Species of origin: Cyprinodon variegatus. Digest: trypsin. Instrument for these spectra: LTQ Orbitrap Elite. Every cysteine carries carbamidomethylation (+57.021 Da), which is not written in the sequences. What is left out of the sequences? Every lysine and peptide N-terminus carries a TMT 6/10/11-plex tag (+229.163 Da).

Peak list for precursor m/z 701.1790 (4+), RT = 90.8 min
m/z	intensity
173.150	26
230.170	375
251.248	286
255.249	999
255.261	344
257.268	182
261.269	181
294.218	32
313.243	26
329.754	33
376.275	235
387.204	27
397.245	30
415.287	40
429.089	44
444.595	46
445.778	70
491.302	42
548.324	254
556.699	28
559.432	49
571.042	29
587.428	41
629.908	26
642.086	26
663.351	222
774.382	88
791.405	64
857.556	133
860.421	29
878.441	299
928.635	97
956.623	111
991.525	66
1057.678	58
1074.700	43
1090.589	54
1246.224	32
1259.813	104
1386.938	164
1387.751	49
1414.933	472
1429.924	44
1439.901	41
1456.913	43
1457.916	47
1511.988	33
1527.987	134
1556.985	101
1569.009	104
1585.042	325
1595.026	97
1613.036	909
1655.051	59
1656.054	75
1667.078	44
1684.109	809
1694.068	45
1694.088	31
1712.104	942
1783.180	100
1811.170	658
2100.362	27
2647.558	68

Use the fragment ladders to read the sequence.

The precursor ion (m/z 701.1790, charge 4+) has a neutral mass of 2800.687 Da.

The y series goes from the C-terminus, and its starting value is water plus a proton (19.018):
y1 376.275: +357.257 = K(+229.16)
y2 491.302: +115.027 = D
y3 548.324: +57.022 = G
y4 663.351: +115.027 = D
y5 791.405: +128.054 = Q
y6 878.441: +87.036 = S
y7 991.525: +113.084 = L/I
y8 1090.589: +99.064 = V
y(n) 1387.751: +297.162 = a gap, not read here
Last y ion to MH+: 1413.94 = a gap, not read here

b ions in order from the N-terminus, measured from a proton (1.007):
b1 587.428: +586.421 = K(+229.16) with the terminal +229.16
b(n) 857.556: +270.128 = a gap that could be N + R
b(n) 956.623: +99.067 = V
b(n) 1057.678: +101.055 = T
b(n) 1414.933: +357.255 = K(+229.16)
b(n) 1511.988: +97.055 = P
b(n) 1613.036: +101.048 = T
b(n) 1712.104: +99.068 = V
b(n) 1811.170: +99.066 = V

These steps get as far as K[gap 270.128]VTKPTVVLSQDGDK, leaving the gaps open. L is written for L/I.

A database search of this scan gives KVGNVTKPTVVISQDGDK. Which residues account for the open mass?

- VGN: calculated 270.133, observed 270.128
Whole peptide: calculated 2800.683 Da, measured 2800.687.

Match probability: 99%
Peak assignments:
- 1712.104: b10+
- 1613.036: b9+
- 1684.109: a10+
- 1811.170: b11+
- 1414.933: b7+
- 230.170: tag ion
- 1585.042: a9+
- 878.441: y6+
- 548.324: y3+
- 376.275: y1+
- 663.351: y4+
- 1386.938: a7+
- 857.556: b4+
- 956.623: b5+
- 1783.180: a11+
- 928.635: a5+
- 1595.026: b9-H2O+
- 774.382: y5-NH3+
- 991.525: y7+
- 791.405: y5+
- 1057.678: b6+
- 1090.589: y8+
- 1387.751: y11+
- 559.432: a1+
- 491.302: y2+
- 587.428: b1+
- 1511.988: b8+
- 294.218: b1++
- 1694.088: b10-H2O+
- 397.245: int. PTVV
- 387.204: y5-H2O++
- 642.086: b12+++